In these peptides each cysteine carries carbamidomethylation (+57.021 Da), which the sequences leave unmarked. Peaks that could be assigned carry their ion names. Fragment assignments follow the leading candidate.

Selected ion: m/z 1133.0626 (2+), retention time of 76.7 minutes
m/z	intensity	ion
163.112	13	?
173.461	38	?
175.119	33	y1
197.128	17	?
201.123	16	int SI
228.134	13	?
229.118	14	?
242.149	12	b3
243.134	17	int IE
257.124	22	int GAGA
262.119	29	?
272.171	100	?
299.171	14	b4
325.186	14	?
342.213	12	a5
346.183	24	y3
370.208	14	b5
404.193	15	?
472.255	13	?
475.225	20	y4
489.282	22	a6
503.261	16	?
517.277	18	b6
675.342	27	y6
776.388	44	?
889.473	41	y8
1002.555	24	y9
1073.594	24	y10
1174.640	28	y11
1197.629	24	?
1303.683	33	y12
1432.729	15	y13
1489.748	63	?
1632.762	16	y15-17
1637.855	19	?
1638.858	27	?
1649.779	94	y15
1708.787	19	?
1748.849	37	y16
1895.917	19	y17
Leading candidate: LGAGAFVCGEETALLTSIEGNR - 99%
PTMs: only the fixed ones | Formula: C96H157N27O34S | Error: -0.0 ppm | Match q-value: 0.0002 | Precursor neutral mass: 2264.111 Da

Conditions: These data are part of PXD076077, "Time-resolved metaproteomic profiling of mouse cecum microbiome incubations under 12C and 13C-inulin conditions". Enzyme: trypsin. Instrument = Orbitrap Fusion; fragmentation = HCD.